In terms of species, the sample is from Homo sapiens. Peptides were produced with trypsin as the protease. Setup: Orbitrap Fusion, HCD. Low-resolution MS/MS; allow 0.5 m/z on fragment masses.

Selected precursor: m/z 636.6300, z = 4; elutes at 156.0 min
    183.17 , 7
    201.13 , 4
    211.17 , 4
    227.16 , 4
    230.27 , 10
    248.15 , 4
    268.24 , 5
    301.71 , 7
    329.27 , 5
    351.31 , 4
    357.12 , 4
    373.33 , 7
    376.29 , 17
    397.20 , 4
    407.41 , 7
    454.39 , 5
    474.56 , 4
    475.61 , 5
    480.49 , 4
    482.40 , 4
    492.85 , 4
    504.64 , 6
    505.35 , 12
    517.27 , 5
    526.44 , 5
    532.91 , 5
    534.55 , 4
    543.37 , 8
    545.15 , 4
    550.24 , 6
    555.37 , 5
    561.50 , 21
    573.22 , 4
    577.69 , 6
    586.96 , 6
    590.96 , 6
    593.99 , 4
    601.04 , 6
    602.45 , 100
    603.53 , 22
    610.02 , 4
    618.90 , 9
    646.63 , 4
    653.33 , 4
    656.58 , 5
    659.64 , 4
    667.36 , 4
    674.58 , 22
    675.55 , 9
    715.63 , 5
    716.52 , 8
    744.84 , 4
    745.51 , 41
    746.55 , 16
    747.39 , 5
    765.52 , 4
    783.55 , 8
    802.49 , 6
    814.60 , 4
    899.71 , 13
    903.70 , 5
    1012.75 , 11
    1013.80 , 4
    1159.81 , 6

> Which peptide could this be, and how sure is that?
(tmt)-VMTIAPGLFGTPLLTSLPEK(tmt) (secure)

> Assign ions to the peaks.
y1	376.29
y2	505.35
y3	602.45
y4	715.63
y5	802.49
y6	903.70
b1	329.27
b3	561.50
b4	674.58
b5	745.51
b7	899.71
b8	1012.75
b9	1159.81
b11++	659.64
b3-H2O	543.37
y3 13C	603.53
b4 13C	675.55
b5 13C	746.55
b8 13C	1013.80

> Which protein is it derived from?
3-hydroxyacyl-CoA dehydrogenase type-2 (HSD17B10, Q99714), residues 193 to 212.

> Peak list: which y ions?
y1, y2, y3, y4, y5 and y6.